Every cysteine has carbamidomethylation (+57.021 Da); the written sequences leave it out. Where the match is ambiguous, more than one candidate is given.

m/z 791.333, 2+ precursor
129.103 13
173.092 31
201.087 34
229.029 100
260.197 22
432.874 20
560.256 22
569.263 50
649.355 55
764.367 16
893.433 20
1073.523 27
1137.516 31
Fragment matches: 129.103 y1-H2O; 173.092 a2; 201.087 b2; 260.197 y2; 560.256 y9-H2O^2; 569.263 y9^2; 649.355 y5; 893.433 y7; 1073.523 y9-CH4SO; 1137.516 y9
Hits:
1) AEEDPM[+15.9949]EDPYELK 90%
Elemental formula: C67H100N14O28S
Calculated mass: 1580.6552 Da
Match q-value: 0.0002
Observed mass: 1580.651 Da
Stretches of unproven order: A1-E2, E3-D4, P5-M6, E7-D8, P9-E11, L12-K13

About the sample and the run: Organism(s): Homo sapiens. Recorded for this sample: material: frontal cortex; clinical group: Alzheimer's disease. For digestion, trypsin was used. Run on Orbitrap Eclipse, fragmented with HCD.